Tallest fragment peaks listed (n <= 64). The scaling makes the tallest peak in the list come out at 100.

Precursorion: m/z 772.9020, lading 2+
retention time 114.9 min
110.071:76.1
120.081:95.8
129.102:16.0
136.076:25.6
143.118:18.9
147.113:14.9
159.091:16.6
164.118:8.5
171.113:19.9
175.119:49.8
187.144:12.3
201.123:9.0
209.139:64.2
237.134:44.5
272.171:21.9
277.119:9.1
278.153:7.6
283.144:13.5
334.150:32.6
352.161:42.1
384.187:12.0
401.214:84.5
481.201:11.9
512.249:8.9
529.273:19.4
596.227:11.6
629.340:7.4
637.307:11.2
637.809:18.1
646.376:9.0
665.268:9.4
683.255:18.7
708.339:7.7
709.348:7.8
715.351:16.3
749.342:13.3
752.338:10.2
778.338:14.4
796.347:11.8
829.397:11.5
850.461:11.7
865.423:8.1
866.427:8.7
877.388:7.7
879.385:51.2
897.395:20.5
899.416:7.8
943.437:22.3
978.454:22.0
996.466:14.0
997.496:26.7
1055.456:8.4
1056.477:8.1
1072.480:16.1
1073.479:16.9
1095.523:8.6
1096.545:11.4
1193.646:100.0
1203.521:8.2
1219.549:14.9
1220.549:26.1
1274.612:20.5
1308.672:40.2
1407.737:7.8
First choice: HVDPVFGFPQFVR
Confidence: secure, 99%
Calculated monoisotopic mass: 1543.7936 Da; Precursor mass error: -2.7 ppm; Bonds covered: 5 of 12; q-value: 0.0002; Species: Mus musculus; Measured neutral mass: 1543.789 Da
What each peak is:
110.071 imm H
120.081 imm F
175.119 y1
209.139 a2
237.134 b2
334.150 b3-H2O
352.161 b3
629.340 y5-NH3
850.461 y7
1193.646 y10
1308.672 y11
1407.737 y12
Looks chimeric with: DVHEDSLTVVFENNWQPER, 3+, precursor 772.03. Ions: y3 401.214, b4 481.201, y4 529.273, b5 596.227, y5 715.351, b7 796.347, y6 829.397, b8 897.395, y7 943.437, b9 996.466, y8 1072.480, y9 1219.549

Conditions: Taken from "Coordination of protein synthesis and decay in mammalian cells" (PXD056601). Source organism: Mus musculus. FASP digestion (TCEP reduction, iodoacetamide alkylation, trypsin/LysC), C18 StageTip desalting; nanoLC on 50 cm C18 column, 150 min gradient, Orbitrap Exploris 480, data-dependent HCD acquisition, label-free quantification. Protein cleavage by trypsin. The spectra come from Orbitrap Exploris 480, and fragmentation was by HCD.